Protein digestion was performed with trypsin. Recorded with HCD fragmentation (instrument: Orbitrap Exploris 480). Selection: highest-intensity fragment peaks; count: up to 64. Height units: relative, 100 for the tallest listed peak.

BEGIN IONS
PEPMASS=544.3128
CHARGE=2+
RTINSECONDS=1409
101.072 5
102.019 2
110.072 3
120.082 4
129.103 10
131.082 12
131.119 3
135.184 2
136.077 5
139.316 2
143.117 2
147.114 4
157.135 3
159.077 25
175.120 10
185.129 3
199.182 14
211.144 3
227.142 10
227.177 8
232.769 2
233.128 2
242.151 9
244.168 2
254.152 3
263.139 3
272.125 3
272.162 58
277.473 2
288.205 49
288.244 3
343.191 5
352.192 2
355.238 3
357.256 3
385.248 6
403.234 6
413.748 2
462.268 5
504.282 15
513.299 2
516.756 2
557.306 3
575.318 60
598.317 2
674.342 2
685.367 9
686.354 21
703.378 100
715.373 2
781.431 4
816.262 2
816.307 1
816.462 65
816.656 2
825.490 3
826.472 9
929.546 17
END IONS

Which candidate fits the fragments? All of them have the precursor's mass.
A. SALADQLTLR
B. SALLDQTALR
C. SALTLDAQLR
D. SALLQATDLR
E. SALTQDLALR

D, that is, SALLQATDLR. b and y ions with a match: 7 for A, 9 for B, 6 for C, 12 for D and 6 for E.

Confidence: 0.99
Annotated peaks:
imm(Q): 101.072
a2: 131.082
AL-CO internal: 157.135
b2: 159.077
y1: 175.120
AL internal: 185.129
LL-CO internal: 199.182
LL internal: 227.177
LQ internal: 242.151
a3: 244.168
b3-H2O: 254.152
b3: 272.162
y2: 288.205
y6++: 352.192
LLQ internal: 355.238
b4: 385.248
y3: 403.234
y4: 504.282
y5-H2O: 557.306
y5: 575.318
y6-H2O: 685.367
y6-NH3: 686.354
y6: 703.378
y7: 816.462
y8: 929.546